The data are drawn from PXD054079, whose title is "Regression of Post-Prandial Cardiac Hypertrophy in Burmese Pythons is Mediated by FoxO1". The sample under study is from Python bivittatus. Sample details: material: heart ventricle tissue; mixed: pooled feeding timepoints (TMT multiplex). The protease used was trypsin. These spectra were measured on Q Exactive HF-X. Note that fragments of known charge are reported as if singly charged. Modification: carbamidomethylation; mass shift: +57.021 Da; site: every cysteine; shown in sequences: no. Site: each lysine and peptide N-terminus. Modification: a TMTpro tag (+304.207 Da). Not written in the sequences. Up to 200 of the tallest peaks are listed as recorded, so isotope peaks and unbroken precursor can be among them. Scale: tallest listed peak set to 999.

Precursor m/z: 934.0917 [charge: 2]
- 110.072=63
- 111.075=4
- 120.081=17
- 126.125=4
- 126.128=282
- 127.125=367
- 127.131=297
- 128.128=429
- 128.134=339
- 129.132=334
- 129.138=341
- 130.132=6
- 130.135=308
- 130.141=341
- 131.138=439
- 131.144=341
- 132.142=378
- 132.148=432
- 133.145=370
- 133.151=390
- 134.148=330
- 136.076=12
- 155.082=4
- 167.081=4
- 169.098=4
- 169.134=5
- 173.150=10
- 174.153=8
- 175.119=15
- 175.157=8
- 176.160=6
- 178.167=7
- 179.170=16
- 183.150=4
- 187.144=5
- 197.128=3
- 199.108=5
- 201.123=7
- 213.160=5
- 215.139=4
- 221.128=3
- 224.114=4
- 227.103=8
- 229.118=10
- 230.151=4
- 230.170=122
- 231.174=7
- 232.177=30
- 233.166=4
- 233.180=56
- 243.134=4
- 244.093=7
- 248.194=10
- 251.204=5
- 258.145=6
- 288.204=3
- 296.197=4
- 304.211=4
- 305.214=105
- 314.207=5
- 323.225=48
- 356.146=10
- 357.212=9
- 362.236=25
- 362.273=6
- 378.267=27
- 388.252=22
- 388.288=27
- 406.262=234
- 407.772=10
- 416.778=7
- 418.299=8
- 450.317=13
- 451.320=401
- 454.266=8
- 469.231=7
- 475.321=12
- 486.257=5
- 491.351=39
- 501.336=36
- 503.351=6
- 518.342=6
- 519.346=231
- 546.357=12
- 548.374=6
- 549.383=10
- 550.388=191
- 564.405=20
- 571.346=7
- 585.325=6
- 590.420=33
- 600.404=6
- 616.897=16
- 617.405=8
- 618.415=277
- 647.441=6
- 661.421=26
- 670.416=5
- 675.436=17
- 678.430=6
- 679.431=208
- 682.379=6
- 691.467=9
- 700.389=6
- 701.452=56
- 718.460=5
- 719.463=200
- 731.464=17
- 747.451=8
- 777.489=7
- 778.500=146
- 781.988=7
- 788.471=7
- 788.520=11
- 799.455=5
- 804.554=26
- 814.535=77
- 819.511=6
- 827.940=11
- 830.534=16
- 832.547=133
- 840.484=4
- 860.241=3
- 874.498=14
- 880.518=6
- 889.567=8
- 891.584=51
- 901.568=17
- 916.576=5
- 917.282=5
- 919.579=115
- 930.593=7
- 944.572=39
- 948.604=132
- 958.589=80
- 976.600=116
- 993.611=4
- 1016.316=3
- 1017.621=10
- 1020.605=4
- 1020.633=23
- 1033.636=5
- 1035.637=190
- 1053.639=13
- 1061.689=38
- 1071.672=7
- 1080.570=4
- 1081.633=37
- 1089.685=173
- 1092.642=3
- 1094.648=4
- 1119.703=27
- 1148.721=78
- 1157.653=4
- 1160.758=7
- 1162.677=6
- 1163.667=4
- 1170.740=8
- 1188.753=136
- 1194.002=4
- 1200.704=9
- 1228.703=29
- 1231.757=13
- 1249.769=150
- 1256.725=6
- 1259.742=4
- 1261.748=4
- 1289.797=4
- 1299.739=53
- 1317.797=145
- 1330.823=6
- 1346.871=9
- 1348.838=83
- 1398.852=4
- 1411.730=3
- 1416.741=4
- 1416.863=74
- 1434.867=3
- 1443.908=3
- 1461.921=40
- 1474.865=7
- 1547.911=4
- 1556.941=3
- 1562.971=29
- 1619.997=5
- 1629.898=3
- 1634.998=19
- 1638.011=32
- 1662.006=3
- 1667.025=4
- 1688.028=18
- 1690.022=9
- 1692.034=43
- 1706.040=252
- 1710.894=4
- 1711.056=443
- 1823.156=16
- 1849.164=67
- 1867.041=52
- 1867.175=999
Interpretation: TIVTLSGLVEVK [secure]
Formula: C73[13C]14H153N15[15N]4O24 | Error: +0.1 ppm | Matched intensity: 83% | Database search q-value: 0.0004 | Taxon: Python bivittatus | Observed mass: 1866.169 Da | Stretches of unproven order: none
Labelled peaks:
- 1867.175: precursor
- 131.138: tag reporter
- 132.148: tag reporter
- 128.128: tag reporter
- 451.320: y1
- 133.151: tag reporter
- 132.142: tag reporter
- 133.145: tag reporter
- 127.125: tag reporter
- 129.138: tag reporter
- 131.144: tag reporter
- 130.141: tag reporter
- 128.134: tag reporter
- 129.132: tag reporter
- 134.148: tag reporter
- 130.135: tag reporter
- 127.131: tag reporter
- 126.128: tag reporter
- 618.415: b3
- 406.262: b1
- 519.346: b2
- 679.431: y3
- 719.463: b4
- 550.388: y2
- 1035.637: y7
- 1089.685: b8
- 1249.769: y9
- 778.500: y4
- 1317.797: b10
- 1188.753: b9
- 832.547: b5
- 948.604: y6
- 976.600: b7
- 919.579: b6
- 305.214: intact tag
- 1348.838: y10
- 958.589: b7-H2O
- 1148.721: y8
- 814.535: b5-H2O
- 1416.863: b11
- 701.452: b4-H2O
- 891.584: y5
- 1461.921: y11
- 491.351: a2
- 1061.689: a8
- 501.336: b2-H2O
- 590.420: a3
- 378.267: a1
- 804.554: a5
- 661.421: y3-H2O
- 731.464: y11 2+
- 901.568: b6-H2O
- 1231.757: y9-H2O
- 1017.621: y7-H2O
- 229.118: int. VE
- 691.467: a4
- 357.212: int. SGLV
- 1170.740: b9-H2O
- 201.123: int. VT
- 1160.758: a9
- 1071.672: b8-H2O
- 930.593: y6-H2O
- 1330.823: y10-H2O
- 258.145: int. LSG
- 130.132: tag reporter
- 600.404: b3-H2O
- 213.160: int. IV
- 314.207: int. IVT
- 187.144: int. TL-CO
- 215.139: int. TL
- 1398.852: b11-H2O
- 126.125: tag reporter
- 296.197: int. IVT-H2O
- 1289.797: a10
- 197.128: int. TL-H2O
- 1443.908: y11-H2O